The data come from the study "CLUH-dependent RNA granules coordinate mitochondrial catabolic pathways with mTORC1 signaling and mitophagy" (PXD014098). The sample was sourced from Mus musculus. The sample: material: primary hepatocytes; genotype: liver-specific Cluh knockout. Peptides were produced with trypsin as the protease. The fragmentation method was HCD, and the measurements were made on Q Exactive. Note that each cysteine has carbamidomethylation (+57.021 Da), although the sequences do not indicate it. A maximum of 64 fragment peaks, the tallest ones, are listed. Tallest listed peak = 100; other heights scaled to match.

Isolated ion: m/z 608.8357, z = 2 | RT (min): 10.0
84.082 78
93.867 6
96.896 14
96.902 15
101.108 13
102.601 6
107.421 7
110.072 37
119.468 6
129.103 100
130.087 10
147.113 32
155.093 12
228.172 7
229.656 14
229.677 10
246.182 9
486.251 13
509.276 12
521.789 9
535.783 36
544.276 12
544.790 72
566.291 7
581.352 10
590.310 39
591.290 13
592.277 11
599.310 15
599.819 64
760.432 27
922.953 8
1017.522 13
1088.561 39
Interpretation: KAQESGDRVVK
Conf.: almost certain
Monoisotopic mass: 1215.6571 Da; Mass error: -0.2 ppm; Cleavages seen: 6 of 10; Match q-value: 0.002; Protein's organism: Mus musculus; Order taken from the database: Q3-E4, G6-V9
Explained peaks: K-17 immonium = 84.082; a1 = 101.108; y1-18 = 129.103; y1-17 = 130.087; y1 = 147.113; y2-18 = 228.172; y2 = 246.182; b9^2 = 486.251; y9^2 = 509.276; b10^2 = 535.783; b5 = 544.276; y10^2 = 544.790; y7 = 760.432; y9 = 1017.522; y10 = 1088.561